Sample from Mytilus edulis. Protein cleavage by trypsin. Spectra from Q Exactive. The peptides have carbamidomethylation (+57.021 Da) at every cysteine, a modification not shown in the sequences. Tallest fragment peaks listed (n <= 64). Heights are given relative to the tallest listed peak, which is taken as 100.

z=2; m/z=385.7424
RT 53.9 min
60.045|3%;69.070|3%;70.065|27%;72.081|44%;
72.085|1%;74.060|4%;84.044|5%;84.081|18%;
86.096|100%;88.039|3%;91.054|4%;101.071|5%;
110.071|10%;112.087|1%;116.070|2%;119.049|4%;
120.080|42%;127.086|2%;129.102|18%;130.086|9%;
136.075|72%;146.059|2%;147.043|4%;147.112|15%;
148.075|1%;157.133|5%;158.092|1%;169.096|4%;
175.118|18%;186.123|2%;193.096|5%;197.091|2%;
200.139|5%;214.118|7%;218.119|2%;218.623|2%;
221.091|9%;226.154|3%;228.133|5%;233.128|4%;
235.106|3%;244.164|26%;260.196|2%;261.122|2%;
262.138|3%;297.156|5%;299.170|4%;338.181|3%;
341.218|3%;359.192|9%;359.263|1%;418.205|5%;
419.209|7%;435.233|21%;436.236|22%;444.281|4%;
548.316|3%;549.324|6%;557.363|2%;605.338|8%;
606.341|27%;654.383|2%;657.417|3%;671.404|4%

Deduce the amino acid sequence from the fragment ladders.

Since the precursor at m/z 385.7424 has charge 2+, its neutral mass is 769.470 Da.

y ladder as read from the C-terminus, with water plus a proton (19.018) as the base:
y1 147.112: +128.094 = K
y2 244.164: +97.052 = P
y4 444.281: +200.117 = maybe L/I + S, or T + V; order not shown
y5 557.363: +113.082 = L/I
y6 671.404: +114.041 = N
Remaining mass between the last y ion and MH+: 99.07 = V

What the steps support is VNL(200.117 Da)PK; they leave the rest open. L stands for leucine or isoleucine, which have the same mass.

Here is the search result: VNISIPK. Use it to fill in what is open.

200.117 Da is SI, whose residues add up to 200.116.
Peptide mass: 769.470 Da (calculated).

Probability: 95%
Peak labels:
m/z 60.045: Imm-S
m/z 70.065: Imm-P
m/z 72.081: Imm-V
m/z 84.081: Imm-K-NH3
m/z 86.096: Imm-L/I
m/z 129.102: y1-H2O
m/z 130.086: y1-NH3
m/z 147.112: y1
m/z 186.123: a2
m/z 197.091: b2-NH3
m/z 214.118: b2
m/z 226.154: y2-H2O
m/z 244.164: y2
m/z 444.281: y4
m/z 557.363: y5
m/z 654.383: y6-NH3
m/z 671.404: y6